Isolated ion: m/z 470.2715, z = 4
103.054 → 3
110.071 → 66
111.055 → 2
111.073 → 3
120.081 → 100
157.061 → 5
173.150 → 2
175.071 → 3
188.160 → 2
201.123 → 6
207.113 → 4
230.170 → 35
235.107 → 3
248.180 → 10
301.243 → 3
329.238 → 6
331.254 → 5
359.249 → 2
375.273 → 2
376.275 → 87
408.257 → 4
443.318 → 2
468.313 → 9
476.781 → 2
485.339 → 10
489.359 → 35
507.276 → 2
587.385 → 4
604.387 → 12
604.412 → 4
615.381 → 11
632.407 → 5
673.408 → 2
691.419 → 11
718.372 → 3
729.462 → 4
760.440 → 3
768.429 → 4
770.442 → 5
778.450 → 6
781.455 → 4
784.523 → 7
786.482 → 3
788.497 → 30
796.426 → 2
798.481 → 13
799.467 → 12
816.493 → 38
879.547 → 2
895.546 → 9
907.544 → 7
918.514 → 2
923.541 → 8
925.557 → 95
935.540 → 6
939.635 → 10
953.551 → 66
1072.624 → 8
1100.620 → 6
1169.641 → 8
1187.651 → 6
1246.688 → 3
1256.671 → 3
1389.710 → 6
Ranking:
1) (+229.16)-VRFPSHFSSDLK(+229.16) | 0.99
Chemical formula: C81[13C]8H138N20[15N]2O22 | Precursor mass error: +0.2 ppm | Bond coverage: 11 of 11 | Observed mass: 1877.057 Da | Stretches of unproven order: none
Fragment assignments: {"120.08": "F immonium", "925.56": "a6", "376.28": "y1", "953.55": "b6", "110.07": "H immonium", "816.49": "b5", "230.17": "cleaved tag", "489.36": "y2", "788.50": "a5", "798.48": "b5-18", "799.47": "b5-17", "604.39": "y3", "691.42": "y4", "615.38": "b3-17", "485.34": "b2", "468.31": "b2-17", "1072.62": "a7", "1169.64": "b8-18", "1389.71": "b10", "935.54": "b6-18", "1187.65": "b8", "778.45": "y5", "1100.62": "b7", "329.24": "b1", "157.06": "SS-18 internal", "632.41": "b3", "604.41": "a3", "729.46": "b4", "207.11": "FS-28 internal", "111.07": "H immonium M+1", "301.24": "a1", "1256.67": "b9-18", "235.11": "FS internal", "760.44": "y5-18", "175.07": "SS internal", "359.25": "y1-17", "673.41": "y4-18"}

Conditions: This sample is of Homo sapiens origin. Secretomes dried, processed by SP3, digested with trypsin/LysC, TMT-labelled, pooled, high-pH reversed-phase fractionated into 8 fractions; nanoLC C18 50 cm, DDA on Q Exactive Plus or Orbitrap Fusion Lumos. Sample details: material: secretome (cell culture supernatant). The digestion used trypsin.